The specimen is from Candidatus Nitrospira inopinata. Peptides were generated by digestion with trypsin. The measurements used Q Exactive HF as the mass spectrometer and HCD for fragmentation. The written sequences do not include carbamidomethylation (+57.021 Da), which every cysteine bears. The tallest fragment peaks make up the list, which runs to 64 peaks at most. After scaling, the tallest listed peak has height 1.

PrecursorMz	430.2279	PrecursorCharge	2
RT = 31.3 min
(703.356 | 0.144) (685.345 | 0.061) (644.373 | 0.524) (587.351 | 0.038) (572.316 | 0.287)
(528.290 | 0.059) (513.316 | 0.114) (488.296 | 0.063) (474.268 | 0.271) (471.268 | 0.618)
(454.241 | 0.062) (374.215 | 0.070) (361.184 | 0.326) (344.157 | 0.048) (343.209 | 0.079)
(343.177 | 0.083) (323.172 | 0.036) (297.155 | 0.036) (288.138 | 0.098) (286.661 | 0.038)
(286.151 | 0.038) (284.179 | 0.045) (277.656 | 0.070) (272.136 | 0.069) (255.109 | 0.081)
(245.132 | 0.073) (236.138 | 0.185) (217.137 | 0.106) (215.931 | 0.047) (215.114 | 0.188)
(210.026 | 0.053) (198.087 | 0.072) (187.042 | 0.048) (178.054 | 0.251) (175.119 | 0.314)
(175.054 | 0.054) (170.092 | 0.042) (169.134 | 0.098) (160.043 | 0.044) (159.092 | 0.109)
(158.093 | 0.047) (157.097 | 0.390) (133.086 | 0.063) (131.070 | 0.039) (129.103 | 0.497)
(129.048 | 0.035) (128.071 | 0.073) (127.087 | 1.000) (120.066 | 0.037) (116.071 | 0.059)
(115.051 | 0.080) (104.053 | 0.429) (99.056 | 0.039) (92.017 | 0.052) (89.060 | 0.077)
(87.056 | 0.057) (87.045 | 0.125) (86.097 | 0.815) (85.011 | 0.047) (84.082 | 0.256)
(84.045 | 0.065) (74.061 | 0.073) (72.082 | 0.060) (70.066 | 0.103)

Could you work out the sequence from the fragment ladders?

Precursor (2+) at m/z 430.2279: neutral mass 858.441 Da.

From a start of water plus a proton (19.018), the y ions read from the C-terminal end:
y1 175.119: +156.101 = R
y3 374.215: +199.096 = maybe A + Q; order not shown
y4 471.268: +97.053 = P
y5 572.316: +101.048 = T
y6 703.356: +131.040 = M
What is left from the last y ion to MH+: 156.09 = maybe R, or G + V; order not shown

b series, read from the N-terminus, beginning at a proton (1.007):
b 157.097: +156.090 = maybe R, or G + V; order not shown
b 288.138: +131.041 = M

The steps fix [156.090]MTP[199.096]R, where a mass stands for residues that they leave open.

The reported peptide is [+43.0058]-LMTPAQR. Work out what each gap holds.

- [+43.0058]-L: calculated 156.090, observed 156.090
- AQ: calculated 199.096, observed 199.096
Peptide mass: 858.438 Da (calculated).

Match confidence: highly likely, 90%
Marked peaks:
mz,ion
175.12,y1
374.22,y3
471.27,y4
236.14,y4(2+)
572.32,y5
286.66,y5(2+)
703.36,y6
157.10,b1
288.14,b2
158.09,y1-NH3
286.15,y2-NH3
454.24,y4-NH3
277.66,y5-H2O(2+)
343.18,y6-H2O(2+)
129.10,a1
297.16,internal PAQ
70.07,imm P
74.06,imm T
84.05,imm Q-NH3
86.10,imm L/I
104.05,imm M